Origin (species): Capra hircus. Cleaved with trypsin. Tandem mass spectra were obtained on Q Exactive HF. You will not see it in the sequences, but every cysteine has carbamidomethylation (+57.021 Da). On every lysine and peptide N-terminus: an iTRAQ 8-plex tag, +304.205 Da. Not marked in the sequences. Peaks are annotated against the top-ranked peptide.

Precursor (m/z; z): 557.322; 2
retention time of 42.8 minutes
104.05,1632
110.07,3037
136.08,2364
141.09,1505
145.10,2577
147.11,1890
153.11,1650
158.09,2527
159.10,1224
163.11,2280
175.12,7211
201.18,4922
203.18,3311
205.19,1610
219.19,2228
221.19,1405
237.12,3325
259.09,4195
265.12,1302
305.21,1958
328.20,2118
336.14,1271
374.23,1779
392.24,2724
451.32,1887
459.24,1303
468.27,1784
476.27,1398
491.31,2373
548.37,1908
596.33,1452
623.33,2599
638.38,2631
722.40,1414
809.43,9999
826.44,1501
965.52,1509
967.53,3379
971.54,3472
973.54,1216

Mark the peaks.
175.12 -> y1 +R, 476.27 -> y4 +MGL, 623.33 -> y5 +F, 722.40 -> y6 +V, 392.24 -> b1 +S, 491.31 -> b2 +V, 638.38 -> b3 +F, 826.44 -> b5 +MG, 158.09 -> y1-17, 328.20 -> y3-17, 459.24 -> y4-17, 336.14 -> internal FMG, 104.05 -> immonium M

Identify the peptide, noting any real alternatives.
* SVFMGLR, high

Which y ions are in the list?
y1, y4, y5 and y6.

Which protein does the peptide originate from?
Regulatory factor X1 (RFX1, A0A452G3J4), residues 487 to 493; the same sequence is also encoded elsewhere (other genes: 4).